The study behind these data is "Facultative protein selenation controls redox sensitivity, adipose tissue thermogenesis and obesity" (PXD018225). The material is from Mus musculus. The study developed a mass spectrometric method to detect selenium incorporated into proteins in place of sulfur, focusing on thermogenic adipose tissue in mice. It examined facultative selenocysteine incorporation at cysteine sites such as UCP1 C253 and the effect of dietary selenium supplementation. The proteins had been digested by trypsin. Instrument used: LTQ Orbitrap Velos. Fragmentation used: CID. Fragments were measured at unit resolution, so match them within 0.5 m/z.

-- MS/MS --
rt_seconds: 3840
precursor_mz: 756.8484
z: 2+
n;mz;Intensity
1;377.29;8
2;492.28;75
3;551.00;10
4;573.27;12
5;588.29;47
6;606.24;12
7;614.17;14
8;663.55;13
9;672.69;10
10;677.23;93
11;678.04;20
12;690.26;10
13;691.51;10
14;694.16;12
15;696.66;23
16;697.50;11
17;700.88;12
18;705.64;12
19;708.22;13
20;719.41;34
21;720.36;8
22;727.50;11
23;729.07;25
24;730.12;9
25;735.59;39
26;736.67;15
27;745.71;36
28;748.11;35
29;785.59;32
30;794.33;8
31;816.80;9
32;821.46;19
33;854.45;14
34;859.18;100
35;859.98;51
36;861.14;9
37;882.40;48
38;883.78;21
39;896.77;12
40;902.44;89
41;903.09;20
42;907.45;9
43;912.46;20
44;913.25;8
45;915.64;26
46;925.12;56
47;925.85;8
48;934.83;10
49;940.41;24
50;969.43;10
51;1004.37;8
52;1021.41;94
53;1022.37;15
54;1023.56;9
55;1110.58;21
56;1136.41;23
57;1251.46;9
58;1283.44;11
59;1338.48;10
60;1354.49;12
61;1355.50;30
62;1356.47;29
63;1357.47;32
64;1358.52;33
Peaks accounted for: 377.29 is b1, 492.28 is b2, 588.29 is b3-H2O, 606.24 is b3, 614.17 is y3-NH3, 719.41 is b4, 720.36 is b4 M+1, 748.11 is parent-H2O^2+, 794.33 is y4, 854.45 is a5, 882.40 is b5, 907.45 is y5, 1004.37 is y6-NH3, 1021.41 is y6, 1022.37 is y6 M+1, 1110.58 is b6, 1136.41 is y7, 1338.48 is b7
Shortlist:
* (tmt)-FDNLYC(nem)C(nem)R (prob. 0.99)
Modified residues: a TMT 6/10/11-plex tag on the N-terminus, N-ethylmaleimide on C6 and N-ethylmaleimide on C7; Molecular formula: C64[13C]4H98N15[15N]O19S2; Precursor error: +5.4 ppm; Intensity explained: 31%; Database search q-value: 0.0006; Measured neutral mass: 1511.682 Da